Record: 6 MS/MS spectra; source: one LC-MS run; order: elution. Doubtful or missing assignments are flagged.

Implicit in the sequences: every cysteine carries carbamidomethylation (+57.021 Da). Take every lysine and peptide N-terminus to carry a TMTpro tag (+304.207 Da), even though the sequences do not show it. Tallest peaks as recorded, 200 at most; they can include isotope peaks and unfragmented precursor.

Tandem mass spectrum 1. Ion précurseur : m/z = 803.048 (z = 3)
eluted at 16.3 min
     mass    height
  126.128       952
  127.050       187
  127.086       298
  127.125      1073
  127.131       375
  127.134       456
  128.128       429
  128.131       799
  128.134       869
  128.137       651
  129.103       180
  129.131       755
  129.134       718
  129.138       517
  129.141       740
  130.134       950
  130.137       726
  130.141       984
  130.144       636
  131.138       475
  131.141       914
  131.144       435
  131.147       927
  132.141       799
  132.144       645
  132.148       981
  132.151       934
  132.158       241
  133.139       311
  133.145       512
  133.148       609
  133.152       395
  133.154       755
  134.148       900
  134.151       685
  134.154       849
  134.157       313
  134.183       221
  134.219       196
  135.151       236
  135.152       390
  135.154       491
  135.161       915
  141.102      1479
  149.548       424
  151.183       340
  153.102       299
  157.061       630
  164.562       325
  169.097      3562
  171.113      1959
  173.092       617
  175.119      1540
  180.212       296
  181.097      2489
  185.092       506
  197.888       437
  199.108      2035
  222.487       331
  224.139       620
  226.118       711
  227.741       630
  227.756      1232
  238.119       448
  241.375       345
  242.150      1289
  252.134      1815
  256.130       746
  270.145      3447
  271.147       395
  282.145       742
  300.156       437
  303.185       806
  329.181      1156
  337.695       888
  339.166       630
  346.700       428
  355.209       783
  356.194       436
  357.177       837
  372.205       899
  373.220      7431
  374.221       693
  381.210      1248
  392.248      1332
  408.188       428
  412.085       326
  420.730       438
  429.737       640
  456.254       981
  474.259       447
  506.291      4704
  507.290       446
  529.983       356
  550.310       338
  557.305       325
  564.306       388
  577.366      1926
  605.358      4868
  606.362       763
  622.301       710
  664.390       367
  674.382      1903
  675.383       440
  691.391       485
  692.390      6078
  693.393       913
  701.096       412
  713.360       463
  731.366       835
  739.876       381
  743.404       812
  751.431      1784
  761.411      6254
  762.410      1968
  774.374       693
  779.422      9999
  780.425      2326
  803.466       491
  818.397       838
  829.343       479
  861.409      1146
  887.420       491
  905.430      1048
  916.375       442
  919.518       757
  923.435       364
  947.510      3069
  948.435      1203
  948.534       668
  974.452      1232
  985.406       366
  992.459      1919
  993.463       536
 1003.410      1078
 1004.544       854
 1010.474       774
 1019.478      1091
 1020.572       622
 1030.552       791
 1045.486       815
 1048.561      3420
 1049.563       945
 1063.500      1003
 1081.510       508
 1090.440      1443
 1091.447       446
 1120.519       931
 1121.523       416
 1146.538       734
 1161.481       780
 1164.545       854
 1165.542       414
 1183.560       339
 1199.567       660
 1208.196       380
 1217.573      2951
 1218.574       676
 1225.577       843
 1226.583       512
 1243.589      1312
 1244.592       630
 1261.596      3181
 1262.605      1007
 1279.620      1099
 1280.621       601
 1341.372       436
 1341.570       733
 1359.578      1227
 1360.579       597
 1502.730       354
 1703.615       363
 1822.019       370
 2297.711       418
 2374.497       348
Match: SNVSSPATPTASSSSSTT[Phospho]PTR
Match confidence: 0.90
Formula: C88[13C]7H161N26[15N]2O42P | Protein match: TP53-binding protein 1 (TP53BP1, Q12888) | Protein positions: 1631-1651
Annotated peaks: 126.128 = reporter, 127.125 = reporter, 127.131 = reporter, 127.134 = reporter, 128.128 = reporter, 128.131 = reporter, 128.134 = reporter, 128.137 = reporter, 129.131 = reporter, 129.134 = reporter, 129.138 = reporter, 129.141 = reporter, 130.134 = reporter, 130.137 = reporter, 130.141 = reporter, 130.144 = reporter, 131.138 = reporter, 131.141 = reporter, 131.144 = reporter, 131.147 = reporter, 132.141 = reporter, 132.144 = reporter, 132.148 = reporter, 132.151 = reporter, 133.139 = reporter, 133.145 = reporter, 133.148 = reporter, 133.152 = reporter, 133.154 = reporter, 134.148 = reporter, 134.151 = reporter, 134.154 = reporter, 134.157 = reporter, 135.151 = reporter, 135.152 = reporter, 135.154 = reporter, 135.161 = reporter, 141.102 = PA-CO internal, 169.097 = PA internal, 171.113 = TP-CO internal, 173.092 = AT internal, 175.119 = y1, 181.097 = TP-H2O internal, 185.092 = SP internal, 199.108 = TP internal, 238.119 = SPA-H2O internal, 252.134 = PAT-H2O internal, 256.130 = SPA internal, 270.145 = PAT internal, 271.147 = PAT internal isotope, 282.145 = TPT-H2O internal, 300.156 = TPT internal, 355.209 = y3-H2O, 356.194 = y3-NH3, 357.177 = SPAT internal, 373.220 = y3, 374.221 = y3 isotope, 392.248 = b1, 456.254 = y4-H3PO4, 506.291 = b2, 507.290 = b2 isotope, 557.305 = y5-H3PO4, 577.366 = a3, 605.358 = b3, 606.362 = b3 isotope, 674.382 = b4-H2O, 675.383 = b4-H2O isotope, 692.390 = b4, 693.393 = b4 isotope, 731.366 = y7-H3PO4, 751.431 = a5, 761.411 = b5-H2O, 762.410 = b5-H2O isotope, 779.422 = b5, 780.425 = b5 isotope, 818.397 = y8-H3PO4, 829.343 = y7, 905.430 = y9-H3PO4, 916.375 = y8, 919.518 = a7, 947.510 = b7, 985.406 = y9-H2O, 992.459 = y10-H3PO4, 993.463 = y10-H3PO4 isotope, 1003.410 = y9, 1020.572 = a8, 1030.552 = b8-H2O, 1048.561 = b8, 1049.563 = b8 isotope, 1063.500 = y11-H3PO4, 1090.440 = y10, 1091.447 = y10 isotope, 1161.481 = y11, 1164.545 = y12-H3PO4, 1165.542 = y12-H3PO4 isotope, 1261.596 = y13-H3PO4, 1262.605 = y13-H3PO4 isotope, 1341.570 = y13-H2O, 1359.578 = y13, 1360.579 = y13 isotope

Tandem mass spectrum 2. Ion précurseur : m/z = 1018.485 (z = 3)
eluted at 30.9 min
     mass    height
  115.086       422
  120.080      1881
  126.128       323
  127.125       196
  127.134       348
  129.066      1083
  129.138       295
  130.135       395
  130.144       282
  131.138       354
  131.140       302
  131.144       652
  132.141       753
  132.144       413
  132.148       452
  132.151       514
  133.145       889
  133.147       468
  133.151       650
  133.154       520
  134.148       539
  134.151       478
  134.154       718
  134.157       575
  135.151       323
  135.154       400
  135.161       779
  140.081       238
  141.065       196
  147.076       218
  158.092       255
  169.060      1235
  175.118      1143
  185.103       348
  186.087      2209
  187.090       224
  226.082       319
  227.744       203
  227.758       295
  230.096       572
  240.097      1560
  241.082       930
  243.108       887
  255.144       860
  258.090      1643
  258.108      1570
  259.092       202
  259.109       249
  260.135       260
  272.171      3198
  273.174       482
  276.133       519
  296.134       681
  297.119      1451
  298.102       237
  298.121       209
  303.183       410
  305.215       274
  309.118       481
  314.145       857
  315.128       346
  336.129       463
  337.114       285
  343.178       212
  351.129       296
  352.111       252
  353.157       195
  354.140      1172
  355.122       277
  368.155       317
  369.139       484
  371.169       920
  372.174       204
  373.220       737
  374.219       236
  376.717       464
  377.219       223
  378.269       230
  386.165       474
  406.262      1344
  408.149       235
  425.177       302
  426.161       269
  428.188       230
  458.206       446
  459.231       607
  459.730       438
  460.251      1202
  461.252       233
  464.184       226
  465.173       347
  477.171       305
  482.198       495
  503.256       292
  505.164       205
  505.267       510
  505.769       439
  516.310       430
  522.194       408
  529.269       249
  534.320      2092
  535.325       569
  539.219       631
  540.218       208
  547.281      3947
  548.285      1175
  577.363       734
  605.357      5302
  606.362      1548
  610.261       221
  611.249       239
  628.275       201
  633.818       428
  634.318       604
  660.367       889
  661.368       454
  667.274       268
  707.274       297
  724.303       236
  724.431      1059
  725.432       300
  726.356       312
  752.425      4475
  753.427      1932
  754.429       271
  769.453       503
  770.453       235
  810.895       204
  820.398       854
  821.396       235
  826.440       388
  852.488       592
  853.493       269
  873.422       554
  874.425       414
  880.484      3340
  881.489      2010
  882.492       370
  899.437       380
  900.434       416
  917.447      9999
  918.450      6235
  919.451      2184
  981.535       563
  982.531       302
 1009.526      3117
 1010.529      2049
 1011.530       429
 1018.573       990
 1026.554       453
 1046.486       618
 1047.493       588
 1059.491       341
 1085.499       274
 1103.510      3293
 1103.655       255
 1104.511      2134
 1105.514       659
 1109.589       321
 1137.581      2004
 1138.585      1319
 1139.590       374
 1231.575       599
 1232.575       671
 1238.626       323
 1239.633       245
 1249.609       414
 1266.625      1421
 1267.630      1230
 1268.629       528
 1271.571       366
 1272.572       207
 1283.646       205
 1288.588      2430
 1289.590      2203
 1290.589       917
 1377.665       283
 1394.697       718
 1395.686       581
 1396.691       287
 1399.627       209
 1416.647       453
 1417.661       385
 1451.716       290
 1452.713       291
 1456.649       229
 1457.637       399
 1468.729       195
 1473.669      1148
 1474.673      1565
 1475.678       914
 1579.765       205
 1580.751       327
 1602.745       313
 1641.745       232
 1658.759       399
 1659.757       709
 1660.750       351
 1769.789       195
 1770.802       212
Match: TQAFQEQEQGQGQGQGEPCISSTPR via the M+1 peak
Match confidence: 0.98
Formula: C119[13C]7H199N37[15N]2O47S | Protein match: Protein phosphatase Slingshot homolog 3 (SSH3, Q8TE77) | Protein positions: 616-640
Annotated peaks: 120.080 = imm F, 126.128 = reporter, 127.125 = reporter, 127.134 = reporter, 129.138 = reporter, 130.135 = reporter, 130.144 = reporter, 131.138 = reporter, 131.140 = reporter, 131.144 = reporter, 132.141 = reporter, 132.144 = reporter, 132.148 = reporter, 132.151 = reporter, 133.145 = reporter, 133.147 = reporter, 133.151 = reporter, 133.154 = reporter, 134.148 = reporter, 134.151 = reporter, 134.154 = reporter, 134.157 = reporter, 135.151 = reporter, 135.154 = reporter, 135.161 = reporter, 158.092 = y1-NH3, 175.118 = y1, 186.087 = QG internal, 187.090 = QG internal isotope, 230.096 = PC-CO internal, 240.097 = QE-H2O internal, 243.108 = GQG internal, 255.144 = y2-NH3, 258.090 = PC internal, 258.108 = QE internal, 259.092 = PC internal isotope, 259.109 = QE internal isotope, 272.171 = y2, 273.174 = y2 isotope, 276.133 = FQ internal, 297.119 = EQG-H2O internal, 298.121 = EQG-H2O internal isotope, 305.215 = cleaved tag, 314.145 = QGQ internal, 315.128 = EQG internal, 368.155 = QEQ-H2O internal, 371.169 = QGQG internal, 372.174 = QGQG internal isotope, 373.220 = y3, 374.219 = y3 isotope, 378.269 = a1, 386.165 = QEQ internal, 406.262 = b1, 458.206 = PCIS internal, 459.231 = y8 2+, 459.730 = y8 2+ isotope, 460.251 = y4, 461.252 = y4 isotope, 516.310 = b2-H2O, 529.269 = y5-H2O, 534.320 = b2, 535.325 = b2 isotope, 547.281 = y5, 548.285 = y5 isotope, 577.363 = a3, 605.357 = b3, 606.362 = b3 isotope, 660.367 = y6, 661.368 = y6 isotope, 724.431 = a4, 725.432 = a4 isotope, 752.425 = b4, 753.427 = b4 isotope, 754.429 = b4 2nd isotope, 820.398 = y7, 821.396 = y7 isotope, 852.488 = a5, 853.493 = a5 isotope, 880.484 = b5, 881.489 = b5 isotope, 882.492 = b5 2nd isotope, 899.437 = y8-H2O, 900.434 = y8-NH3, 917.447 = y8, 918.450 = y8 isotope, 919.451 = y8 2nd isotope, 981.535 = a6, 982.531 = a6 isotope, 1009.526 = b6, 1010.529 = b6 isotope, 1011.530 = b6 2nd isotope, 1046.486 = y9, 1047.493 = y9 isotope, 1085.499 = y10-H2O, 1103.510 = y10, 1104.511 = y10 isotope, 1105.514 = y10 2nd isotope, 1109.589 = a7, 1137.581 = b7, 1138.585 = b7 isotope, 1139.590 = b7 2nd isotope, 1231.575 = y11, 1232.575 = y11 isotope, 1238.626 = a8, 1239.633 = a8 isotope, 1249.609 = b8-NH3, 1266.625 = b8, 1267.630 = b8 isotope, 1268.629 = b8 2nd isotope, 1271.571 = y12-NH3, 1272.572 = y12-NH3 isotope, 1288.588 = y12, 1289.590 = y12 isotope, 1290.589 = y12 2nd isotope, 1377.665 = b9-NH3, 1394.697 = b9, 1399.627 = y13-NH3, 1416.647 = y13, 1417.661 = y13 isotope, 1451.716 = b10, 1452.713 = b10 isotope, 1456.649 = y14-NH3, 1473.669 = y14, 1474.673 = y14 isotope, 1475.678 = y14 2nd isotope, 1579.765 = b11, 1641.745 = y16-NH3, 1658.759 = y16, 1659.757 = y16 isotope, 1660.750 = y16 2nd isotope, 1769.789 = y17-NH3, 1770.802 = y17-NH3 isotope

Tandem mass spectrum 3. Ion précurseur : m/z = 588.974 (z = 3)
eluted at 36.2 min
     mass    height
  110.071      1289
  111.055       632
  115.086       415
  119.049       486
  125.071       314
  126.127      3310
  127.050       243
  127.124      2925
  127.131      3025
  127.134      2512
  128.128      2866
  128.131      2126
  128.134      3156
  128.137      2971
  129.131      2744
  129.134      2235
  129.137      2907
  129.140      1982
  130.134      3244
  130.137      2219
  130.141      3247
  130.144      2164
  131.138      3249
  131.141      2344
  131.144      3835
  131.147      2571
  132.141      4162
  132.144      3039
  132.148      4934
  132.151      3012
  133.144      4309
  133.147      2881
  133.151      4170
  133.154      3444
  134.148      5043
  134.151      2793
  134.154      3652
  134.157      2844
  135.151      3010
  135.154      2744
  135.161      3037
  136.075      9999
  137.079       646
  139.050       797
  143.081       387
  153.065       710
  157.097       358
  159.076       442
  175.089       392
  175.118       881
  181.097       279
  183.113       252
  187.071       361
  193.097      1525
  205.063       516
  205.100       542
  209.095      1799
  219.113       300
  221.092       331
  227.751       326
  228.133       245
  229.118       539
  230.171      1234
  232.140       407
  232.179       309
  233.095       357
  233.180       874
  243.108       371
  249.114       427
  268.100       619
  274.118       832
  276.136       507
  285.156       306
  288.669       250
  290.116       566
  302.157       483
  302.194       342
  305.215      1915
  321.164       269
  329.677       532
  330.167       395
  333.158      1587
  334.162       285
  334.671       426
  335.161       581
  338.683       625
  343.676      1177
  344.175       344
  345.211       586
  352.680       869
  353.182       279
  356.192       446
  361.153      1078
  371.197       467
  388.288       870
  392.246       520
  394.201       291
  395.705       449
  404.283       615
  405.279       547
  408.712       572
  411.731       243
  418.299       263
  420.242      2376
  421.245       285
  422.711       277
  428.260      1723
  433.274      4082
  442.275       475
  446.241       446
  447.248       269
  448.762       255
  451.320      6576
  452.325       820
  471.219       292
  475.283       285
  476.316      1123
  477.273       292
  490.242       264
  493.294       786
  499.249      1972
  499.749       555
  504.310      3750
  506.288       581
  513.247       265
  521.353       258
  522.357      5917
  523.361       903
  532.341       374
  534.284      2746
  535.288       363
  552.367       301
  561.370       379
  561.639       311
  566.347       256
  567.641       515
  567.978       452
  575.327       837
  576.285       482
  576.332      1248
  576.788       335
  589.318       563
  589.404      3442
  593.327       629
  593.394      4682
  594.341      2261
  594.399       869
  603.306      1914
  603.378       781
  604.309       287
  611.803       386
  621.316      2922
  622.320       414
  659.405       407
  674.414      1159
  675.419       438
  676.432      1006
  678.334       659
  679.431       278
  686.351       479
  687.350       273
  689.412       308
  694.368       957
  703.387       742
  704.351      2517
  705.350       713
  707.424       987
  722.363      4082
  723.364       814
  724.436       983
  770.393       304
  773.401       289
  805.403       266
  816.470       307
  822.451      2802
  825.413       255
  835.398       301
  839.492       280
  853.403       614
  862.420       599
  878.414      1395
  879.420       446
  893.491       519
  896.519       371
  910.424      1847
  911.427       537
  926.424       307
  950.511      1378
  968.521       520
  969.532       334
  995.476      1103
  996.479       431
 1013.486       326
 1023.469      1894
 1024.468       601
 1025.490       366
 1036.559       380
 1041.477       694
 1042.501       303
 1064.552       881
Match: unknown

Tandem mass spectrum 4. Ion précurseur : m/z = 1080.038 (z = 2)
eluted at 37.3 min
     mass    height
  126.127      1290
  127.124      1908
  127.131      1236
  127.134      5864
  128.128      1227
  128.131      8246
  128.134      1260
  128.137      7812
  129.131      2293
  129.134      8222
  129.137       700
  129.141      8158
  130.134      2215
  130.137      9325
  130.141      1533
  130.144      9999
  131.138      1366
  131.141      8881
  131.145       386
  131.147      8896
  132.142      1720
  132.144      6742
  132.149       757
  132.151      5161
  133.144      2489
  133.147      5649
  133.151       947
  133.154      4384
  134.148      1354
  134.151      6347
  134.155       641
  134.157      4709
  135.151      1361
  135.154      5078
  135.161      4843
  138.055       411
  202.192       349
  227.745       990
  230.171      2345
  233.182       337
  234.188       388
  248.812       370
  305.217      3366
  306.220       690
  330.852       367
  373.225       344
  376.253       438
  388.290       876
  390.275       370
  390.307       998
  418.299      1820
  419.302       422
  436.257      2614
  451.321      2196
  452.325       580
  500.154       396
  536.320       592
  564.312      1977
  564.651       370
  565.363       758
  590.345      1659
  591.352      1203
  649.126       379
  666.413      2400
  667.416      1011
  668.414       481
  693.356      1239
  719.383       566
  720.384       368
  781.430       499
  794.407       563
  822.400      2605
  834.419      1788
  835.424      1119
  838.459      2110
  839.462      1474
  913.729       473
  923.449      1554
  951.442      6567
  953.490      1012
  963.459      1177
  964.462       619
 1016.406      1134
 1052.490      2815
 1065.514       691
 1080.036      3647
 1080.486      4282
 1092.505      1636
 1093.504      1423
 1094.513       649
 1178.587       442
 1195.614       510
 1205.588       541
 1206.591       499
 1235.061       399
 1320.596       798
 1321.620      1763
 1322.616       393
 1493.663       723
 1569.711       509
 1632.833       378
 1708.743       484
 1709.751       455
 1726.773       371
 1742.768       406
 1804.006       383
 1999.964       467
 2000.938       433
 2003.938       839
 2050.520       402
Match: LGDEDEEIDGDTNK via the M+1 peak
Match confidence: 0.99
Formula: C77[13C]14H146N18[15N]4O37 | Protein match: DNA polymerase alpha catalytic subunit (POLA1, P09884) | Protein positions: 816-829
Annotated peaks: 126.127 = reporter, 127.124 = reporter, 127.131 = reporter, 127.134 = reporter, 128.128 = reporter, 128.131 = reporter, 128.134 = reporter, 128.137 = reporter, 129.131 = reporter, 129.134 = reporter, 129.137 = reporter, 129.141 = reporter, 130.134 = reporter, 130.137 = reporter, 130.141 = reporter, 130.144 = reporter, 131.138 = reporter, 131.141 = reporter, 131.145 = reporter, 131.147 = reporter, 132.142 = reporter, 132.144 = reporter, 132.149 = reporter, 132.151 = reporter, 133.144 = reporter, 133.147 = reporter, 133.151 = reporter, 133.154 = reporter, 134.148 = reporter, 134.151 = reporter, 134.155 = reporter, 134.157 = reporter, 135.151 = reporter, 135.154 = reporter, 135.161 = reporter, 305.217 = cleaved tag, 306.220 = cleaved tag isotope, 390.307 = a1, 418.299 = b1, 419.302 = b1 isotope, 451.321 = y1, 452.325 = y1 isotope, 565.363 = y2, 590.345 = b3, 591.352 = b3 isotope, 666.413 = y3, 667.416 = y3 isotope, 668.414 = y3 2nd isotope, 719.383 = b4, 720.384 = b4 isotope, 781.430 = y4, 834.419 = b5, 835.424 = b5 isotope, 838.459 = y5, 839.462 = y5 isotope, 953.490 = y6, 963.459 = b6, 964.462 = b6 isotope, 1092.505 = b7, 1093.504 = b7 isotope, 1094.513 = b7 2nd isotope, 1178.587 = y8-NH3, 1195.614 = y8, 1205.588 = b8, 1206.591 = b8 isotope

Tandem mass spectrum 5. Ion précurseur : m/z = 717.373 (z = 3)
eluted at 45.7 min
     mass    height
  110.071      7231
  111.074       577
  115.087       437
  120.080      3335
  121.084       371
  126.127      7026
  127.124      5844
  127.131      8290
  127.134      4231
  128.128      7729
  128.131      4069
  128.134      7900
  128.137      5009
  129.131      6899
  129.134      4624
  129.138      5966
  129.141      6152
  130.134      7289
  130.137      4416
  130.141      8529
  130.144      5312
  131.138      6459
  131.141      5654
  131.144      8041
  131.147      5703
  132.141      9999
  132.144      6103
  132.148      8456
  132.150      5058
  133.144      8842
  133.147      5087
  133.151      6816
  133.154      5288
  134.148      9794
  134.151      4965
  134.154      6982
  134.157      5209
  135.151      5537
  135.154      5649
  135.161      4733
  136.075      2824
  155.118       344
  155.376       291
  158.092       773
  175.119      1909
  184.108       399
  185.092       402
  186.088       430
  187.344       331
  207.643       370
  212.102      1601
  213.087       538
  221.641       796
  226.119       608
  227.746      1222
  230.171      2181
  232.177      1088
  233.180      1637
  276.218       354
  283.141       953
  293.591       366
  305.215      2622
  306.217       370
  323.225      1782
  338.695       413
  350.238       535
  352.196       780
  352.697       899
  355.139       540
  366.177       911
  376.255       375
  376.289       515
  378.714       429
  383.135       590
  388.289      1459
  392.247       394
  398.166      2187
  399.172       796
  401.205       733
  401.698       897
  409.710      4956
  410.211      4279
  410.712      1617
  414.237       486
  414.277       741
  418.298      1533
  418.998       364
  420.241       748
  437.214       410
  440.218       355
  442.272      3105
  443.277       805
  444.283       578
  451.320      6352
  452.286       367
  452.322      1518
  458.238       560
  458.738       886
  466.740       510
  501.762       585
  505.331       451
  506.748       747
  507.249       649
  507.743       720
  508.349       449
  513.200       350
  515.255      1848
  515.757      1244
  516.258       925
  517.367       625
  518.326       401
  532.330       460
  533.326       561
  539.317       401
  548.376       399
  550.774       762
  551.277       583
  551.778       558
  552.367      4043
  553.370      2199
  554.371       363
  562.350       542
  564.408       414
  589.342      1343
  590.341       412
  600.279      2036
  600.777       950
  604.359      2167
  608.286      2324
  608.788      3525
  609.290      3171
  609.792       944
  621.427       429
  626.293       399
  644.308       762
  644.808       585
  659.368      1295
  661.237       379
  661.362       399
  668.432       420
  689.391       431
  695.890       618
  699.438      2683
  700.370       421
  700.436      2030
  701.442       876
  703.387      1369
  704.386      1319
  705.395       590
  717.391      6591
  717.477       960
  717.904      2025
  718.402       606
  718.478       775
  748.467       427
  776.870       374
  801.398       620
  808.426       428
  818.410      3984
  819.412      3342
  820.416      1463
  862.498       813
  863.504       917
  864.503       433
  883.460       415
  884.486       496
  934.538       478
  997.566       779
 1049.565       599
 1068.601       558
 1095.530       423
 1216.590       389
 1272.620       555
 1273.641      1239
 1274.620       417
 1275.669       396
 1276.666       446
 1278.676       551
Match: HFNDPNADAYFTK via the M+2 peak
Match confidence: 0.99
Formula: C86[13C]14H144N20[15N]4O28 | Protein match: PAN2-PAN3 deadenylation complex subunit PAN3 (PAN3, Q58A45) | Protein positions: 582-594
Annotated peaks: 110.071 = imm H, 111.074 = imm H isotope, 120.080 = imm F, 121.084 = imm F isotope, 126.127 = reporter, 127.124 = reporter, 127.131 = reporter, 127.134 = reporter, 128.128 = reporter, 128.131 = reporter, 128.134 = reporter, 128.137 = reporter, 129.131 = reporter, 129.134 = reporter, 129.138 = reporter, 129.141 = reporter, 130.134 = reporter, 130.137 = reporter, 130.141 = reporter, 130.144 = reporter, 131.138 = reporter, 131.141 = reporter, 131.144 = reporter, 131.147 = reporter, 132.141 = reporter, 132.144 = reporter, 132.148 = reporter, 132.150 = reporter, 133.144 = reporter, 133.147 = reporter, 133.151 = reporter, 133.154 = reporter, 134.148 = reporter, 134.151 = reporter, 134.154 = reporter, 134.157 = reporter, 135.151 = reporter, 135.154 = reporter, 135.161 = reporter, 136.075 = imm Y, 158.092 = NA-CO internal, 184.108 = PN-CO internal, 185.092 = DP-CO internal, 186.088 = NA internal, 212.102 = PN internal, 213.087 = DP internal, 221.641 = b1 2+, 283.141 = PNA internal, 305.215 = cleaved tag, 306.217 = cleaved tag isotope, 352.196 = b3 2+, 352.697 = b3 2+ isotope, 398.166 = DPNA internal, 399.172 = DPNA internal isotope, 409.710 = b4 2+, 410.211 = b4 2+ isotope, 410.712 = b4 2+ 2nd isotope, 414.277 = a1, 442.272 = b1, 443.277 = b1 isotope, 451.320 = y1, 452.322 = y1 isotope, 458.238 = b5 2+, 458.738 = b5 2+ isotope, 506.748 = b6-NH3 2+, 507.249 = b6-NH3 2+ isotope, 515.255 = b6 2+, 515.757 = b6 2+ isotope, 516.258 = b6 2+ 2nd isotope, 550.774 = b7 2+, 551.277 = b7 2+ isotope, 551.778 = b7 2+ 2nd isotope, 552.367 = y2, 553.370 = y2 isotope, 554.371 = y2 2nd isotope, 589.342 = b2, 590.341 = b2 isotope, 608.286 = b8 2+, 608.788 = b8 2+ isotope, 609.290 = b8 2+ 2nd isotope, 609.792 = b8 2+ 3rd isotope, 699.438 = y3, 700.436 = y3 isotope, 701.442 = y3 2nd isotope, 703.387 = b3, 704.386 = b3 isotope, 705.395 = b3 2nd isotope, 818.410 = b4, 819.412 = b4 isotope, 820.416 = b4 2nd isotope, 862.498 = y4, 863.504 = y4 isotope, 864.503 = y4 2nd isotope

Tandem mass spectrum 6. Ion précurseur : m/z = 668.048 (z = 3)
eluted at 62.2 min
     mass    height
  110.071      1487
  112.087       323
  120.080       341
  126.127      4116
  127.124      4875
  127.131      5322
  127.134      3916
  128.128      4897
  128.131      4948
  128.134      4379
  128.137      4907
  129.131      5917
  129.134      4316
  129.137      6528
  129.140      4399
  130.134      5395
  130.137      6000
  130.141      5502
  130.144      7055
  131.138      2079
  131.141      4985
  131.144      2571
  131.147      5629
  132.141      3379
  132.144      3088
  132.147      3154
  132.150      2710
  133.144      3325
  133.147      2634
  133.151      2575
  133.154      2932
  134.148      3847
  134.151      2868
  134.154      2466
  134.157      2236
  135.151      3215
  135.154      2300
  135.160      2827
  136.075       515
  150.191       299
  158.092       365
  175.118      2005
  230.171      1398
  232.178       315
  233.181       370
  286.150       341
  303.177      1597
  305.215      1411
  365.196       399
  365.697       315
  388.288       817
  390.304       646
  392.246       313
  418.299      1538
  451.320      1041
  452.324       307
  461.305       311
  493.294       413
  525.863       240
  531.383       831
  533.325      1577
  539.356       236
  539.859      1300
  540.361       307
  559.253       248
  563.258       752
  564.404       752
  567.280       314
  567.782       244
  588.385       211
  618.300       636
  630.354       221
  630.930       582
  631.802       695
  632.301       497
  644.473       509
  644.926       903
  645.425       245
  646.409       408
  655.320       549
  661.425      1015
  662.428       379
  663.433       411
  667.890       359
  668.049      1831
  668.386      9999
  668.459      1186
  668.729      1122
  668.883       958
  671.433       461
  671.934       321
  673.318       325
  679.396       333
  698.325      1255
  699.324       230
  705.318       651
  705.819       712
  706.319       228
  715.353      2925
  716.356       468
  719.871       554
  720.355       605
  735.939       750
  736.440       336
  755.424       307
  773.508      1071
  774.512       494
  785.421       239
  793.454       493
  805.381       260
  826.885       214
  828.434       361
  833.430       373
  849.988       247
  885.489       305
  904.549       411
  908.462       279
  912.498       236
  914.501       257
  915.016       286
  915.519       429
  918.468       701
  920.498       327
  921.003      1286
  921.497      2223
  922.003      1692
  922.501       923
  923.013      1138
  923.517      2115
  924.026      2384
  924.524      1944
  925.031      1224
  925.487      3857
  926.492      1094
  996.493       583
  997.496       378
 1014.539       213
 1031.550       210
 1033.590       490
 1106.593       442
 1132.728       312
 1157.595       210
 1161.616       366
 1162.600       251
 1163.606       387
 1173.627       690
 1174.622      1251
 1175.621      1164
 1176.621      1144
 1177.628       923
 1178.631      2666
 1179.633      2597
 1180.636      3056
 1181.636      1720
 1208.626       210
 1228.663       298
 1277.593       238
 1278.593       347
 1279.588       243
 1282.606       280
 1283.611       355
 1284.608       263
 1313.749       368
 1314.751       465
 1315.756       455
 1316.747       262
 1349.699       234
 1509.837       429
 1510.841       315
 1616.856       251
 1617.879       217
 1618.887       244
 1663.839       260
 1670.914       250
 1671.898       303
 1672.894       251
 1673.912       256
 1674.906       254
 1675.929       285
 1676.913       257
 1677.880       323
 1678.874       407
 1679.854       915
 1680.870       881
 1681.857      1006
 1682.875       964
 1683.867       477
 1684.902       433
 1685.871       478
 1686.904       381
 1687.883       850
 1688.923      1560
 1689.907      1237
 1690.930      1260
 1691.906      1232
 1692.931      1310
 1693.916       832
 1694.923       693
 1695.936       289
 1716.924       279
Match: STPAITLESPDIK and a sodium ion in place of a proton (+21.982 Da), position not fixed by the fragments
Match confidence: 0.20
Also possible: LLLEQGAAVNLRDER via the M+1 peak, 0.15
Different peptides fit this precursor.
Annotated peaks, assuming the first: 126.127 = reporter, 127.124 = reporter, 127.131 = reporter, 127.134 = reporter, 128.128 = reporter, 128.131 = reporter, 128.134 = reporter, 128.137 = reporter, 129.131 = reporter, 129.134 = reporter, 129.137 = reporter, 129.140 = reporter, 130.134 = reporter, 130.137 = reporter, 130.141 = reporter, 130.144 = reporter, 131.138 = reporter, 131.141 = reporter, 131.144 = reporter, 131.147 = reporter, 132.141 = reporter, 132.144 = reporter, 132.147 = reporter, 132.150 = reporter, 133.144 = reporter, 133.147 = reporter, 133.151 = reporter, 133.154 = reporter, 134.148 = reporter, 134.151 = reporter, 134.154 = reporter, 134.157 = reporter, 135.151 = reporter, 135.154 = reporter, 135.160 = reporter, 305.215 = cleaved tag, 392.246 = b1, 451.320 = y1, 452.324 = y1 isotope, 493.294 = b2, 564.404 = y2, 668.049 = parent 3+, 755.424 = y11 2+, 885.489 = y5, 1014.539 = y6, 1228.663 = y8, 1509.837 = y11, 1510.841 = y11 isotope

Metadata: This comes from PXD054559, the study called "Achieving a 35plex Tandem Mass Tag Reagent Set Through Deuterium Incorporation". In terms of species, the sample is from Homo sapiens. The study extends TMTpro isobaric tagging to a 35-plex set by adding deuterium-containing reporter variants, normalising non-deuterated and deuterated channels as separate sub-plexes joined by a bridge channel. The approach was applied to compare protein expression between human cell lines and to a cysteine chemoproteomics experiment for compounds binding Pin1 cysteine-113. Recorded for this sample: material: cells. enzyme=trypsin. Fragment ions were generated by HCD.